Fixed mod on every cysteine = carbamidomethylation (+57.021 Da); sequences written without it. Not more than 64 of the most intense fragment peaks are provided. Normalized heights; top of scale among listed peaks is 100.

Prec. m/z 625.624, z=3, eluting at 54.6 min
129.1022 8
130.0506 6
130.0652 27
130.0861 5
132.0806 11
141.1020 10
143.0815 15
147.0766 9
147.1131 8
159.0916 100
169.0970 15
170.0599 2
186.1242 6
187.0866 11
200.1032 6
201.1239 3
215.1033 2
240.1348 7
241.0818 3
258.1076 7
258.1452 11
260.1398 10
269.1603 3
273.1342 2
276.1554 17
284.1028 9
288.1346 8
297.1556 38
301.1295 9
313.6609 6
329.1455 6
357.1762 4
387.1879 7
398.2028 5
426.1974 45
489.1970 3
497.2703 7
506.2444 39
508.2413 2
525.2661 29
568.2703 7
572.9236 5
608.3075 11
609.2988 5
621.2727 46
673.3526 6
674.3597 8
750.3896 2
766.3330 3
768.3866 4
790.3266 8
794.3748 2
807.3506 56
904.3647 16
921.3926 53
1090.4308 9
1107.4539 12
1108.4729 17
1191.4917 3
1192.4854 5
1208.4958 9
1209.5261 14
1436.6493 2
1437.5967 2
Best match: AAPAQEVTWNWDTEEK (confident, 99%)
Elemental formula: C83H119N21O29; Calculated monoisotopic mass: 1873.8483 Da; Intensity explained: 73%; Protein match: enoyl-[acyl-carrier-protein] reductase (SMACR_01336, A0A8S8ZWC3); Position in protein: 396-411; Protein's organism: Sordaria macrospora; Order not shown by the fragments: A4-E6, V7-T8, T13-E14
Annotated peaks:
129.1022  y1-H2O
130.0861  y1-NH3
141.1020  internal-AP-CO
143.0815  b2
147.1131  y1
159.0916  immonium W
169.0970  internal-AP
200.1032  internal-AQ
201.1239  internal-VT
240.1348  b3
258.1076  internal-QE
258.1452  y2-H2O
260.1398  internal-TW-CO
273.1342  internal-WN-CO
276.1554  y2
288.1346  internal-TW
297.1556  internal-PAQ
301.1295  internal-WN
329.1455  internal-AQE
357.1762  internal-QEV
387.1879  y3-H2O
426.1974  internal-PAQE
506.2444  y4
525.2661  internal-PAQEV
568.2703  b6
621.2727  y5
768.3866  b8
790.3266  y6-NH3
807.3506  y6
904.3647  y7-NH3
921.3926  y7
1191.4917  y9-NH3

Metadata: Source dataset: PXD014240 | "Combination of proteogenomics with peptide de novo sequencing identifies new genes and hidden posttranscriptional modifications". Sample source (organism): Sordaria macrospora. Conditions of this sample: strain: R19027 (wild type); genotype: wild type; genome: PRJNA391581; material: mycelium; time: 7 days; medium: BMM liquid medium; method: trypsin digestion, pH 8. The sample was digested using trypsin.